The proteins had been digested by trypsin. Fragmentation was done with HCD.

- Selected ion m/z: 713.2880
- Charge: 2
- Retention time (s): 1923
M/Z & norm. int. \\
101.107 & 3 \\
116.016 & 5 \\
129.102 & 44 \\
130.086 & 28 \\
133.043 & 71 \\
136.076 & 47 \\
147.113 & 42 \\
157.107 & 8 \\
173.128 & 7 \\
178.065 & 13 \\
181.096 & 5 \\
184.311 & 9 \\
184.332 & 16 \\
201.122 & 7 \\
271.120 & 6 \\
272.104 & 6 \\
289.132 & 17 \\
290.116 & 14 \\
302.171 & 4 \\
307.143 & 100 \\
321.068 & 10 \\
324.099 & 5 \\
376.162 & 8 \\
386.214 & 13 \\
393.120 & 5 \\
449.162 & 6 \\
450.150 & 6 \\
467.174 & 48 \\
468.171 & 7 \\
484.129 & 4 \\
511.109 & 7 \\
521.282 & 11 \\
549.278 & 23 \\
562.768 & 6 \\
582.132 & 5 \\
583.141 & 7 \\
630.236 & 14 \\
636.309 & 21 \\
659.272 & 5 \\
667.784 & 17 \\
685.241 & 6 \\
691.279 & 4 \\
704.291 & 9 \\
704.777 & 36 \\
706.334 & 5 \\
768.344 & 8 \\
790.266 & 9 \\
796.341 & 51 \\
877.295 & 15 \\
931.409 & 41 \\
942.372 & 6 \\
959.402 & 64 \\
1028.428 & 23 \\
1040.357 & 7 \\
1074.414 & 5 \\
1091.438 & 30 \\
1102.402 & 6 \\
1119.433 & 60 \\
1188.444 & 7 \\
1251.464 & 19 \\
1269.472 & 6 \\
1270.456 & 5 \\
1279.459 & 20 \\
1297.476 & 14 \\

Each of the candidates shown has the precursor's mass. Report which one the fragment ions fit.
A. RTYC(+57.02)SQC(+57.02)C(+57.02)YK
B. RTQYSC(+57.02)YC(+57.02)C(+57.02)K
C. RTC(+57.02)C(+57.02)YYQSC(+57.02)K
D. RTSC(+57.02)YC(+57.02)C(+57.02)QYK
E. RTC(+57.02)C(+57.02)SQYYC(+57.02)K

B
Counting the matched b and y ions gives 5 for A, 15 for B, 5 for C, 3 for D and 5 for E.

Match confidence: 99%
Fragment assignments:
147.11 → y1
307.14 → y2
467.17 → y3
630.24 → y4
790.27 → y5
877.30 → y6
1040.36 → y7
1269.47 → y9
386.21 → b3
549.28 → b4
636.31 → b5
796.34 → b6
959.40 → b7
1119.43 → b8
1279.46 → b9
129.10 → y1-H2O
130.09 → y1-NH3
289.13 → y2-H2O
290.12 → y2-NH3
449.16 → y3-H2O
450.15 → y3-NH3
1251.46 → y9-H2O
942.37 → b7-NH3
1102.40 → b8-NH3
521.28 → a4
768.34 → a6
931.41 → a7
1091.44 → a8
704.78 → precursor-NH3++
321.07 → internal C(+57.02)C(+57.02)
324.10 → internal C(+57.02)Y
484.13 → internal C(+57.02)YC(+57.02)
101.11 → Imm-K
133.04 → Imm-C(cam)
136.08 → Imm-Y